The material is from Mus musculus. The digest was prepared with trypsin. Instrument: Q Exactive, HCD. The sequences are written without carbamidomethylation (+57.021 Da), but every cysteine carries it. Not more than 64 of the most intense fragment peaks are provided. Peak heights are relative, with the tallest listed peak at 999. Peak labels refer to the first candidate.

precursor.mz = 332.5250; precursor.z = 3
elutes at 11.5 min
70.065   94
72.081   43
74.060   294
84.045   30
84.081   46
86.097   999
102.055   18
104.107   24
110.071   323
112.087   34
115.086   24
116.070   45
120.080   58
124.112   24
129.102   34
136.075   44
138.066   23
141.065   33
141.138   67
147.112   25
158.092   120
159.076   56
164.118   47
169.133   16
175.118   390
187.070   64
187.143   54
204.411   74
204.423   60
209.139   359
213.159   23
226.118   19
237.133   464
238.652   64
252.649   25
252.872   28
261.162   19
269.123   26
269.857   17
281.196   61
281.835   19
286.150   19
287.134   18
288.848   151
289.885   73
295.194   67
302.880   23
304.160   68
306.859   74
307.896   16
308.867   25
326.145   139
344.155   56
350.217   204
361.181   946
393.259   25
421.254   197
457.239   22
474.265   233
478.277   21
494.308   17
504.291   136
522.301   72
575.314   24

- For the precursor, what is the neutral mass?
  Computed: 994.553 Da. Method: (m/z − 1.00728) × 3.

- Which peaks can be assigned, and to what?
  175.118 (y1 +R), 304.160 (y2 +E), 361.181 (y3 +G), 474.265 (y4 +L), 575.314 (y5 +T), 237.133 (b2 +HV), 350.217 (b3 +L), 421.254 (b4 +A), 522.301 (b5 +T), 158.092 (y1-17), 286.150 (y2-18), 287.134 (y2-17), 344.155 (y3-17), 457.239 (y4-17), 504.291 (b5-18), 252.649 (b5-18^2), 209.139 (a2), 393.259 (a4), 494.308 (a5), 159.076 (internal GE-28), 187.070 (internal GE), 213.159 (internal VL), 72.081 (immonium V), 74.060 (immonium T), 84.045 (immonium E-18), 86.097 (immonium L/I), 102.055 (immonium E), 110.071 (immonium H), 112.087 (immonium R-17)

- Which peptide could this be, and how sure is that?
  HVLATLGER, 99%

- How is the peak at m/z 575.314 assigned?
  The peak at m/z 575.314 is the ion y5, which here means the last 5 residues (TLGER), charge 1+.

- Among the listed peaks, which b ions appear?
  b2, b3, b4 and b5.

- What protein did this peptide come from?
  Myosin light chain 3 (Myl3, P09542), residues 164 to 172.